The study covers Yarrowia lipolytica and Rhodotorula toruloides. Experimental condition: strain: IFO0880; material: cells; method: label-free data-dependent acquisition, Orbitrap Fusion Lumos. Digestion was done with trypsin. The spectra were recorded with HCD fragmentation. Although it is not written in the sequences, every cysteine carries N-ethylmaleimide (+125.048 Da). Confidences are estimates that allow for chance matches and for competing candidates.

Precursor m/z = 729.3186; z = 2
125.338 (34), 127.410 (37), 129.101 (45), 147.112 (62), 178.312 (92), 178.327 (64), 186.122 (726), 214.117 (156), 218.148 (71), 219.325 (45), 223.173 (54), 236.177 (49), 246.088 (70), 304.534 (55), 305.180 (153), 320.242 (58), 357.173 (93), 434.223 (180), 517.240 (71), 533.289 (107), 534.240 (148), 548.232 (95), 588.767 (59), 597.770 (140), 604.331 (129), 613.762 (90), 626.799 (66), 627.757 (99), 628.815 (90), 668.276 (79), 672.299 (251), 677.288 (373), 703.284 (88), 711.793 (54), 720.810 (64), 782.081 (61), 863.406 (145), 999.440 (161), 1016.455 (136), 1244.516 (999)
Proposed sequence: NVCHGSDSVESAK
Confidence: 99%
Runners-up: -
Theoretical neutral mass: 1456.6253 Da | Mass error: -1.8 ppm | Intensity explained: 58% | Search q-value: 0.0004 | Measured neutral mass: 1456.623 Da | Residues whose order the peaks leave open: H4-S8
Ion assignments: 147.112 y_1+; 218.148 y_2+; 305.180 y_3+; 434.223 y_4+; 533.289 y_5+; 1016.455 y_10+; 1244.516 y_11+; 672.299 y_12++; 214.117 b_2+; 129.101 y_1-H2O+; 999.440 y_10-NH3+; 613.762 y_11-H2O++; 186.122 a_2+; 720.810 precursor-NH3++